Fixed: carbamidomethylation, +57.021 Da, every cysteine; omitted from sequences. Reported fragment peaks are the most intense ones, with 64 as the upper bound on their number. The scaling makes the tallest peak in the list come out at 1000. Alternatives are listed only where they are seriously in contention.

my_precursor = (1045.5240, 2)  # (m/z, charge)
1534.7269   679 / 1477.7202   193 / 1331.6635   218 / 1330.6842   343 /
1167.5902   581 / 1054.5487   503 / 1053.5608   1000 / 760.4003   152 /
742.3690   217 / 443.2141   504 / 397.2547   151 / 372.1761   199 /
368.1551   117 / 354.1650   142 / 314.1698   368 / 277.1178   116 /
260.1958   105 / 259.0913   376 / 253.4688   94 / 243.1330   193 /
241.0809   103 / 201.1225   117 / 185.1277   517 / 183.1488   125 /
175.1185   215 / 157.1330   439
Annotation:
mz,ion
260.1958,y2 +LK
397.2547,y3 +H
742.3690,y6 +DET
1053.5608,y9 +PLT
1167.5902,y10 +N
1330.6842,y11 +Y
1477.7202,y12 +F
1534.7269,y13 +G
185.1277,b2 +AI
314.1698,b3 +E
443.2141,b4 +E
760.4003,b7 +LGF
1331.6635,b12-NH3
157.1330,a2
241.0809,internal EE-H2O
243.1330,internal IE
259.0913,internal EE
354.1650,internal IEE-H2O
368.1551,internal ETH
372.1761,internal IEE
Peptide call: AIEELGFYNPLTDETHLK
Conf.: almost certain
Next best: none
Chemical formula: C95H144N22O31; Monoisotopic mass: 2089.0368 Da; Mass error: -1.6 ppm; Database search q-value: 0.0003

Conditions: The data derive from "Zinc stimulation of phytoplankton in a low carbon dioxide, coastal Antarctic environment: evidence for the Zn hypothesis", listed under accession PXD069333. Recorded for this sample: organism: marine phytoplankton community (marine metagenome); material: seawater particulate biomass on GFF filter; setting: coastal Antarctic surface ocean, shipboard incubation; treatment: unamended control. Protease for the digest: trypsin. Recorded on Orbitrap Fusion.